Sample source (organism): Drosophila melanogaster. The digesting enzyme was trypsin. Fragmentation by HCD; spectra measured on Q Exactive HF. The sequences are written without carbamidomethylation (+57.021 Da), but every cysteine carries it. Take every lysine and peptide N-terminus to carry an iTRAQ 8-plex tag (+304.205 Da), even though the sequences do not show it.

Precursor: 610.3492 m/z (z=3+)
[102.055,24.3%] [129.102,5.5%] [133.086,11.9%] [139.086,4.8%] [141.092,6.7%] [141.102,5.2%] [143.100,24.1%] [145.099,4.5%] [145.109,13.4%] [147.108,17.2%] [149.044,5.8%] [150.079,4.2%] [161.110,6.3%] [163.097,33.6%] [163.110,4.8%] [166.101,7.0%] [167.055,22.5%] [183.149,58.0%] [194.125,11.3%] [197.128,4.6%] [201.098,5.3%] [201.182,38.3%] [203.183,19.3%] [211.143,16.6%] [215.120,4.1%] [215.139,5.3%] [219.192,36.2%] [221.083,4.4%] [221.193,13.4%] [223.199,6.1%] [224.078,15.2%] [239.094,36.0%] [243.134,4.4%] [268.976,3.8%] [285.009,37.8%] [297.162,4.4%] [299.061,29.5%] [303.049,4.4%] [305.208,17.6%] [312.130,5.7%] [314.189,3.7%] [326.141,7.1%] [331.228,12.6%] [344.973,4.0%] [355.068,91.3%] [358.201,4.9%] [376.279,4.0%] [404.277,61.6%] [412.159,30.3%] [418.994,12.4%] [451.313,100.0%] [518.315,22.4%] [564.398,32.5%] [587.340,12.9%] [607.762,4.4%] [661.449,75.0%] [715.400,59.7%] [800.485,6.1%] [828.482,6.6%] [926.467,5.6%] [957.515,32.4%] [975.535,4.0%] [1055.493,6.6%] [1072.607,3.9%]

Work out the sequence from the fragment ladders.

Precursor m/z 610.3492 at 3+ works out to 1828.026 Da neutral mass.

Stepping through the y ions from the C-terminus, beginning from water plus a proton (19.018):
y1 451.313: +432.295 = K(+304.21)
y2 564.398: +113.085 = L/I
y3 661.449: +97.051 = P
Subtract the last y ion from the whole peptide (MH+): 1167.58 = a stretch that the mass alone does not identify

For the b series, read from the N-terminus and start from a proton (1.007):
b1 404.277: +403.270 = V with the terminal +304.21
b2 518.315: +114.038 = N
b 926.467: +408.152 = a stretch that the mass alone does not identify
b 1055.493: +129.026 = E

Given the precursor mass, the b ion at 1055.493 and the y ion at 661.449 break bonds that are 113.10 apart: L/I

From these steps alone: VN[gap 408.152]ELPLK. Read L as L or I.

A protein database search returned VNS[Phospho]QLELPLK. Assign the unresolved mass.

S[Phospho]QL weighs 408.141, for the gap of 408.152.
The whole peptide comes to 1828.032 Da, against 1828.026 measured.

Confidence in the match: firm
Annotated peaks:
  451.313 y1
  661.449 y3
  404.277 b1
  715.400 b4-H3PO4
  564.398 y2
  957.515 b6-H3PO4
  102.055 imm(E)
  518.315 b2
  305.208 whole tag
  587.340 b3-H3PO4
  331.228 y3^2+
  1055.493 b6
  828.482 b5-H3PO4
  926.467 b5
  376.279 a1